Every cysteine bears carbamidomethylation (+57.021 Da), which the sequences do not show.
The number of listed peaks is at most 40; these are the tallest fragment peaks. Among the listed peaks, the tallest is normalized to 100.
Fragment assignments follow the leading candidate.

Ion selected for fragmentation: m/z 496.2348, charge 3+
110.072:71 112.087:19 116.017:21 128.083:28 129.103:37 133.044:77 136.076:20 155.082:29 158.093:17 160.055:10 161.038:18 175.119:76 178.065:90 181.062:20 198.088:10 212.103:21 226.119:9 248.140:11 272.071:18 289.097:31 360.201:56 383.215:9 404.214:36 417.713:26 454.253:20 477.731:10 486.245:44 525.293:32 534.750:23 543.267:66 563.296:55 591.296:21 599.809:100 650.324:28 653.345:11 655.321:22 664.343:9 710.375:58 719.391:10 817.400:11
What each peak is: 175.119 = y(1), 563.296 = y(4), 719.391 = y(5), 360.201 = y(5) 2+, 417.713 = y(6) 2+, 486.245 = y(7) 2+, 543.267 = y(8) 2+, 599.809 = y(9) 2+, 289.097 = b(2), 158.093 = y(1)-NH3, 817.400 = y(6)-NH3, 477.731 = y(7)-NH3 2+, 534.750 = y(8)-NH3 2+, 591.296 = y(9)-NH3 2+, 655.321 = y(10)-NH3 2+, 272.071 = b(2)-NH3, 133.044 = a(1), 226.119 = PQ internal, 110.072 = imm(H), 112.087 = imm(R-NH3), 136.076 = imm(Y)
Assignment: CQINHDRPQYR
ID confidence: 0.99
Modifications: only the fixed ones; Molecular formula: C61H95N23O19S; Theoretical neutral mass: 1485.6895 Da; Intensity explained: 61%; Bond coverage: 7 of 10; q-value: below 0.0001; Organism: Neurospora crassa; Neutral mass: 1485.683 Da; Stretches of unproven order: C1-Q2, P8-Y10

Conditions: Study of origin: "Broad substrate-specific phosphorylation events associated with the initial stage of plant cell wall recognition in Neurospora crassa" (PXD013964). In terms of species, the sample is from Neurospora crassa. Conditions of this sample: strain: FGSC 2489; genotype: wild type; medium: Vogel's salts, pre-grown on 2% sucrose; treatment: cellobiose; dose: 0.5%; time: 2 minute. Enzymatic digestion was performed using trypsin. MS/MS acquired on Q Exactive.